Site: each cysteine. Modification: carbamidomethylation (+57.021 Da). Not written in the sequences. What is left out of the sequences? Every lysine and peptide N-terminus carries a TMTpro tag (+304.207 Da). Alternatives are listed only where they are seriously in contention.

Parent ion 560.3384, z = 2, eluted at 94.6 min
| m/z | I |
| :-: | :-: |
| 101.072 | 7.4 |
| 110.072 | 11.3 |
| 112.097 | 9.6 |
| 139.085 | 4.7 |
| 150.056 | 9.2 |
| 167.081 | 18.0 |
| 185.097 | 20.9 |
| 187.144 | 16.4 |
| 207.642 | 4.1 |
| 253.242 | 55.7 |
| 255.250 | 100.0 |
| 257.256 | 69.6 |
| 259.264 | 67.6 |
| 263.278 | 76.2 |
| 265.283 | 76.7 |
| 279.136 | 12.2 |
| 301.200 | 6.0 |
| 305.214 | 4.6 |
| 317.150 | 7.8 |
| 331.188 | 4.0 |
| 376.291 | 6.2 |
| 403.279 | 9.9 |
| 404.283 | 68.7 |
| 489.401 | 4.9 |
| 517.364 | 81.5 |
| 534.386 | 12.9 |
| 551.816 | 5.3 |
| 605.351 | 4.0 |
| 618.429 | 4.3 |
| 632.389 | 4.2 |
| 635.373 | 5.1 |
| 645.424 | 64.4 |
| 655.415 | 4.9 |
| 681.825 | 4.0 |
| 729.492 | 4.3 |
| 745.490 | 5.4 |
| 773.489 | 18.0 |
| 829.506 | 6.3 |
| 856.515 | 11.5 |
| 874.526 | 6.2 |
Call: VLQQTLN (high)
Molecular formula: C43[13C]7H87N11[15N]2O15 | Precursor error: +0.2 ppm | Matched intensity: 31% | Bonds covered: 5 of 6 | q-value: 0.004
Identified fragments: 101.072: Imm-Q; 305.214: cleaved tag; 376.291: a1; 404.283: b1; 517.364: b2; 551.816: parent-NH3++; 645.424: b3; 745.490: a4; 773.489: b4; 856.515: b5-H2O; 874.526: b5

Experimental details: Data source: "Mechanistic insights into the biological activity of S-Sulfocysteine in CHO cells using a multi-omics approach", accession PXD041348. The sample material stems from Cricetulus griseus. The protease used was trypsin. The spectra were recorded on timsTOF Pro.